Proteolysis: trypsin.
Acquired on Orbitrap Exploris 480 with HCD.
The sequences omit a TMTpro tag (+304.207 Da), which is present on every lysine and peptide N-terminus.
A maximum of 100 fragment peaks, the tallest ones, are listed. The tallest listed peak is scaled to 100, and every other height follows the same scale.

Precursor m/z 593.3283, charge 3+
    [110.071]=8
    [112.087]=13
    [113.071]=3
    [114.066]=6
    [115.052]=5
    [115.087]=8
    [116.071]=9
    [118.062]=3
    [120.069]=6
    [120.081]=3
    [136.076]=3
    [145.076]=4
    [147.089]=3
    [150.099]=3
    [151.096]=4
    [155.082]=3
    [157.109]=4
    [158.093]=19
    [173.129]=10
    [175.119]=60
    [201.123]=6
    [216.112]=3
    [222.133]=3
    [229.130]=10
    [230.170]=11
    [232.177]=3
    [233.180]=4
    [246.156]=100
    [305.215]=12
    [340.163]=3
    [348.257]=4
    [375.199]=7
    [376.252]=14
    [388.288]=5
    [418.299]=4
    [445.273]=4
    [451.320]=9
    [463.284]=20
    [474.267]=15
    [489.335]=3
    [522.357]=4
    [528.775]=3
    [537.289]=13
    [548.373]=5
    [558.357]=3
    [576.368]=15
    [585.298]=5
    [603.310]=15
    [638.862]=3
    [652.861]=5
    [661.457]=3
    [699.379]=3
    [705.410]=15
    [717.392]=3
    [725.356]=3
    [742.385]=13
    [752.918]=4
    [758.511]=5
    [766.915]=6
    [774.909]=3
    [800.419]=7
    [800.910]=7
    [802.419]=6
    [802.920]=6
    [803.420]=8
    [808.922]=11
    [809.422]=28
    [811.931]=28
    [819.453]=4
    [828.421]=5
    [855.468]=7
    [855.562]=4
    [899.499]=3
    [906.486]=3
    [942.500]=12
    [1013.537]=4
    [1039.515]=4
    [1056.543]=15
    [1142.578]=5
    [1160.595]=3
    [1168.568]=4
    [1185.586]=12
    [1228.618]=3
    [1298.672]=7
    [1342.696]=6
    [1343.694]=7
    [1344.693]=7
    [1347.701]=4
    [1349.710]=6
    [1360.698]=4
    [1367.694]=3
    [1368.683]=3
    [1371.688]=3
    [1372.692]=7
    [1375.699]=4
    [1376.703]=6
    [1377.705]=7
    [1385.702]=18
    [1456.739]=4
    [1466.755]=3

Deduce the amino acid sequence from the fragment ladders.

Neutral precursor mass: 1776.963 Da, from m/z 593.3283 at charge 3+.

Beginning at water plus a proton (19.018), read the y ions from the C-terminus:
y1 175.119: +156.101 = R
y2 246.156: +71.037 = A
y3 375.199: +129.043 = E
y4 474.267: +99.068 = V
y5 603.310: +129.043 = E
Final y -> MH+: 1174.66 = an unassigned stretch

The b series goes from the N-terminus, and its starting value is a proton (1.007):
b1 376.252: +375.245 = A with the terminal +304.21
b2 463.284: +87.032 = S
b3 576.368: +113.084 = L/I
b4 705.410: +129.042 = E
b5 819.453: +114.043 = N
b6 906.486: +87.033 = S

Across the two ladders, b 906.486 to the complement of y 603.310: 269.18 = a gap that fits L/I + R (order open)

Putting the steps together: ASLENS[269.18]EVEAR. This is not a full sequence. L = Leu or Ile.

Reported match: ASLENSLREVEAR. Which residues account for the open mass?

Gap 269.18 -> LR (269.185)
The whole peptide comes to 1776.965 Da, against 1776.963 measured.

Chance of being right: 99%
Matched peaks:
ion	m/z
y1+	175.119
y2+	246.156
y3+	375.199
y4+	474.267
y5+	603.310
y9++	537.289
b1+	376.252
b2+	463.284
b3+	576.368
b4+	705.410
b5+	819.453
b6+	906.486
b9++	652.861
b11++	766.915
y1-H2O+	157.109
y1-NH3+	158.093
y2-NH3+	229.130
y5-H2O+	585.298
y6-NH3+	742.385
y7-NH3+	855.468
y8-NH3+	942.500
y9-NH3+	1056.543
y9-NH3++	528.775
y10-NH3+	1185.586
y11-NH3+	1298.672
y12-NH3+	1385.702
b2-H2O+	445.273
b3-H2O+	558.357
a1+	348.257
a3+	548.373
internal SL-CO	173.129
internal SL	201.123
imm R-NH3	112.087
cleaved tag	305.215